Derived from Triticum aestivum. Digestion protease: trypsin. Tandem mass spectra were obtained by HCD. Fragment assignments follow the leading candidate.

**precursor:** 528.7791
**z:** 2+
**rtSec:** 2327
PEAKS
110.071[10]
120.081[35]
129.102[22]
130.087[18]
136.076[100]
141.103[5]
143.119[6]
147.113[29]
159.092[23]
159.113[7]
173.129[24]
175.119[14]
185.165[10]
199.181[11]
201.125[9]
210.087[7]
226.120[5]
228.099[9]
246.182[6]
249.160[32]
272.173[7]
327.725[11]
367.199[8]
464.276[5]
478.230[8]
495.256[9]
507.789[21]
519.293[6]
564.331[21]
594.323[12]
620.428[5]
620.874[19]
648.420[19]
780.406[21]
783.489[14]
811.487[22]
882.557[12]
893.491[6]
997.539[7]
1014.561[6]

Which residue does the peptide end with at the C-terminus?
Lysine, K.

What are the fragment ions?
136.08 [imm(Y)], 249.16 [a2], 147.11 [y1], 159.09 [imm(W)], 129.10 [y1-H2O], 780.41 [y6], 130.09 [y1-NH3], 594.32 [y5], 495.26 [y4], 367.20 [y3], 478.23 [y4-NH3], 893.49 [y7]

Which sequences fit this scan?
YLWVQGYK, probability 0.95

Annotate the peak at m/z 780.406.
mz=780.406; ion=y6; description=the last 6 residues (WVQGYK), charge 1+

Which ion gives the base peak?
The ion at m/z 136.076 is imm(Y), corresponding to the immonium ion of tyrosine.

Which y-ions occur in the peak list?
y1, y3, y4, y5, y6 and y7.

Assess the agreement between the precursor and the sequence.
The computed m/z is 528.7793; the error is therefore -0.3 ppm.